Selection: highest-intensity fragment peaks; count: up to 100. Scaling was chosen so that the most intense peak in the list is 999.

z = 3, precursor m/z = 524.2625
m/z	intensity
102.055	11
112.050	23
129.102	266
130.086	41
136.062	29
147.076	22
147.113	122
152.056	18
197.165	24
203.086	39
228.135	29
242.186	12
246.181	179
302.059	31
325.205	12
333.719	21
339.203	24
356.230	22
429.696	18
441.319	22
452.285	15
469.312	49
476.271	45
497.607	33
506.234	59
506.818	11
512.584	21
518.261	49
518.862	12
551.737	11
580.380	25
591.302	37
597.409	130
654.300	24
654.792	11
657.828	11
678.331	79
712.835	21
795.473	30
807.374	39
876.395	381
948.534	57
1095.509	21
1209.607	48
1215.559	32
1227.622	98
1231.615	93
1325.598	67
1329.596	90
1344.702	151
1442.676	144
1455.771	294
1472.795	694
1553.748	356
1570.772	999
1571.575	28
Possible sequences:
  KLNLKS[+79.9663]ESDTEVK - 99%
PTMs: phosphorylation on S6 | Formula: C63H112N17O27P | Theoretical neutral mass: 1569.7651 Da | Matched intensity: 57% | From protein: Uncharacterized protein (A0A913X5L4) | Position in protein: 58-70 | Species: Exaiptasia diaphana | Residues whose order the peaks leave open: T10-E11
Fragment assignments: y1+ at 147.113, y2+ at 246.181, y4+ at 476.271, y5+ at 591.302, y6+ at 678.331, y7+ at 807.374, y9++ at 551.737, y10+ at 1215.559, y11+ at 1329.596, y12+ at 1442.676, b2+ at 242.186, b3+ at 356.230, b4+ at 469.312, b5+ at 597.409, b9+ at 1095.509, b11+ at 1325.598, b12++ at 712.835, y1-H2O+ at 129.102, y1-NH3+ at 130.086, y11-H3PO4+ at 1231.615, y12-H3PO4+ at 1344.702, b3-NH3+ at 339.203, b4-NH3+ at 452.285, b5-NH3+ at 580.380, b6-H3PO4++ at 333.719, b7-H3PO4+ at 795.473, b11-H3PO4+ at 1227.622, b11-H2O++ at 654.300, b11-NH3++ at 654.792, a4+ at 441.319, prec-H2O+++ at 518.261, prec+ at 1570.772, Imm-E at 102.055

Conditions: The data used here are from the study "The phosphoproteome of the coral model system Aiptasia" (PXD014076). Sample species: Exaiptasia diaphana. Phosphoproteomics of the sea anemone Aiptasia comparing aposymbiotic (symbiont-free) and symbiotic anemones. Experimental condition: material: whole anemones; extract: TiO2 phosphopeptide enrichment after high pH fractionation. Protease for the digest: trypsin. The software merged each recognised isotope cluster into one peak at charge 1.